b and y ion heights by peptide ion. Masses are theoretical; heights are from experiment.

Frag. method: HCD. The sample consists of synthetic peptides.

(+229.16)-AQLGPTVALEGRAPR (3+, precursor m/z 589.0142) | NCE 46
[172.108] 5 y3^2+
[175.119] 32 y1
[250.159] 2 y4^2+
[272.172] 16 y2
[278.669] 14 y5^2+
[301.207] 38 b1
[343.209] 15 y3
[399.733] 3 y7^2+
[429.266] 100 b2
[435.251] 3 y8^2+
[484.785] 2 y9^2+
[499.310] 4 y4
[535.309] 1 y10^2+
[542.350] 40 b3
[556.331] 12 y5
[583.836] 4 y11^2+
[599.371] 87 b4
[612.346] 6 y12^2+
[668.888] 1 y13^2+
[685.374] 4 y6
[732.918] 2 y14^2+
[797.472] 18 b6
[798.458] 11 y7
[869.495] 8 y8
[896.540] 4 b7
[967.577] 4 b8
[968.564] 4 y9
[1069.611] 3 y10
[1166.664] 2 y11
[1223.686] 4 y12
[1336.770] 1 y13

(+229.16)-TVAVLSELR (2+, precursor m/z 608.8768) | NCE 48
[175.119] 100 y1
[288.203] 42 y2
[331.218] 46 b1
[417.246] 3 y3
[430.286] 43 b2
[501.323] 97 b3
[504.278] 8 y4
[600.392] 65 b4
[617.362] 7 y5
[713.476] 16 b5
[716.430] 4 y6
[787.467] 7 y7
[800.508] 8 b6
[886.536] 6 y8
[929.551] 2 b7

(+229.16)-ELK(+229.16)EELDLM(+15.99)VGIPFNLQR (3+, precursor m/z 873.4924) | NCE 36
[175.119] 12 y1
[303.178] 2 y2
[359.213] 6 b1
[387.716] 6 y6^2+
[415.281] 3 b3^2+
[416.262] 2 y3
[444.259] 2 y7^2+
[479.802] 7 b4^2+
[544.324] 22 b5^2+
[600.866] 9 b6^2+
[658.379] 100 b7^2+
[677.373] 3 y5
[714.921] 35 b8^2+
[774.426] 56 y6
[788.439] 20 b9^2+
[837.973] 5 b10^2+
[866.484] 13 b11^2+
[887.510] 6 y7
[923.026] 4 b12^2+
[944.531] 32 y8
[958.597] 2 b4
[1043.600] 20 y9
[1087.640] 3 b5
[1130.632] 1 y17^2+
[1158.650] 5 b16^2+
[1222.679] 2 b17^2+
[1303.719] 3 y11
[1315.751] 6 b7
[1418.746] 1 y12
[1428.835] 2 b8

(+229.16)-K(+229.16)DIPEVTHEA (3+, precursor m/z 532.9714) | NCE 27
[219.098] 5 y2
[294.218] 1 b1^2+
[351.731] 31 b2^2+
[356.156] 16 y3
[408.273] 19 b3^2+
[456.800] 1 b4^2+
[457.204] 5 y4
[521.321] 30 b5^2+
[556.273] 3 y5
[570.855] 34 b6^2+
[621.379] 100 b7^2+
[689.908] 16 b8^2+
[782.368] 6 y7
[815.539] 3 b3
[895.452] 5 y8
[1241.751] 1 b7

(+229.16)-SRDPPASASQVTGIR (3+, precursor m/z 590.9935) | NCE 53
[175.119] 100 y1
[237.155] 88 b2^2+
[288.203] 6 y2
[294.669] 90 b3^2+
[317.202] 37 b1
[343.195] 15 b4^2+
[345.224] 22 y3
[391.722] 16 b5^2+
[427.240] 10 b6^2+
[446.272] 28 y4
[470.756] 24 b7^2+
[473.303] 21 b2
[506.275] 10 b8^2+
[545.341] 16 y5
[549.791] 12 b9^2+
[588.330] 38 b3
[613.820] 4 b10^2+
[673.399] 6 y6
[760.431] 12 y7
[831.468] 4 y8
[853.473] 1 b6
[918.500] 7 y9
[940.505] 3 b7
[989.537] 7 y10
[1086.590] 4 y11
[1183.643] 4 y12

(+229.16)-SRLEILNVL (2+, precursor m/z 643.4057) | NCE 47
[132.102] 8 y1
[231.170] 10 y2
[317.202] 3 b1
[358.219] 100 b4^2+
[414.761] 20 b5^2+
[471.303] 18 b6^2+
[473.303] 8 b2
[528.324] 19 b7^2+
[586.387] 3 b3
[715.430] 37 b4
[828.514] 16 b5
[941.598] 8 b6
[1055.641] 12 b7

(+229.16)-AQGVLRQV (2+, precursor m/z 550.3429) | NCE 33
[118.086] 2 y1
[246.145] 12 y2
[301.207] 29 b1
[402.246] 5 y3
[427.774] 100 b6^2+
[429.266] 17 b2
[486.287] 14 b3
[491.803] 34 b7^2+
[515.330] 5 y4
[585.356] 58 b4
[614.398] 3 y5
[671.420] 15 y6
[698.440] 37 b5
[799.478] 22 y7
[854.541] 3 b6

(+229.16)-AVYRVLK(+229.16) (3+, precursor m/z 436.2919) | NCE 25
[245.184] 11 y2^2+
[294.718] 4 y3^2+
[301.207] 9 b1
[360.224] 100 b4^2+
[376.276] 91 y1
[400.276] 45 b2
[409.758] 8 b5^2+
[454.300] 4 y5^2+
[466.300] 33 b6^2+
[489.360] 84 y2
[503.834] 18 y6^2+
[563.339] 15 b3
[588.428] 62 y3

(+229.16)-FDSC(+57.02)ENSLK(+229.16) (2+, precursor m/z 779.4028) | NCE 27
[376.276] 78 y1
[377.239] 35 b1
[489.360] 13 y2
[492.266] 100 b2
[576.392] 19 y3
[579.298] 14 b3
[690.435] 27 y4
[868.371] 21 b5
[979.508] 11 y6
[982.414] 17 b6
[1066.540] 86 y7
[1069.446] 19 b7
[1181.567] 32 y8
[1182.530] 27 b8

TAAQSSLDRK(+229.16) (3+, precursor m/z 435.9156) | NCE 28
[173.092] 18 b2
[244.129] 2 b3
[266.692] 3 y2^2+
[424.264] 4 y5^2+
[467.780] 22 y6^2+
[531.809] 25 y7^2+
[567.327] 100 y8^2+
[602.846] 16 y9^2+

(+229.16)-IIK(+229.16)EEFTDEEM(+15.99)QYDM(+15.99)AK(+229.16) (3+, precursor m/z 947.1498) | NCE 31
[297.678] 1 y3^2+
[343.254] 12 b1
[355.191] 2 y4^2+
[376.276] 27 y1
[407.302] 4 b3^2+
[436.723] 2 y5^2+
[447.313] 22 y2
[456.338] 6 b2
[471.823] 11 b4^2+
[500.752] 3 y6^2+
[536.344] 29 b5^2+
[574.270] 6 y7^2+
[594.348] 28 y3
[609.879] 16 b6^2+
[660.402] 13 b7^2+
[709.375] 33 y4
[717.916] 100 b8^2+
[782.437] 33 b9^2+
[813.596] 2 b3
[846.958] 64 b10^2+
[872.439] 28 y5
[920.476] 62 b11^2+
[984.505] 37 b12^2+
[1000.497] 14 y6
[1066.037] 19 b13^2+
[1071.681] 4 b5
[1123.551] 34 b14^2+
[1147.532] 6 y7
[1192.556] 2 y15^2+
[1197.068] 6 b15^2+
[1218.750] 6 b6
[1232.587] 4 b16^2+
[1249.098] 5 y16^2+
[1276.575] 3 y8
[1319.797] 4 b7
[1405.618] 9 y9
[1434.824] 10 b8
[1520.645] 2 y10
[1563.867] 7 b9
[1621.692] 2 y11
[1692.910] 8 b10

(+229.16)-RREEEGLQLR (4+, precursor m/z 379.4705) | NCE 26
[175.119] 35 y1
[224.477] 12 b3^3+
[267.491] 29 b4^3+
[271.690] 6 b2^2+
[288.203] 65 y2
[310.505] 35 b5^3+
[329.512] 71 b6^3+
[358.208] 47 y6^2+
[367.207] 24 b7^3+
[400.732] 6 b4^2+
[409.893] 24 b8^3+
[416.262] 88 y3
[465.254] 18 b5^2+
[493.764] 100 b6^2+
[529.346] 6 y4
[550.307] 47 b7^2+
[586.367] 18 y5
[614.336] 18 b8^2+
[715.410] 6 y6

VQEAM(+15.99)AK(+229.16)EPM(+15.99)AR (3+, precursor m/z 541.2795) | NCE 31
[175.119] 7 y1
[228.134] 47 b2
[245.626] 3 y4^2+
[246.156] 1 y2
[357.177] 10 b3
[428.214] 2 b4
[488.776] 9 y6^2+
[490.244] 21 y4
[524.295] 19 y7^2+
[597.812] 15 y8^2+
[619.287] 7 y5
[633.331] 37 y9^2+
[688.841] 8 b10^2+
[697.852] 100 y10^2+
[761.881] 14 y11^2+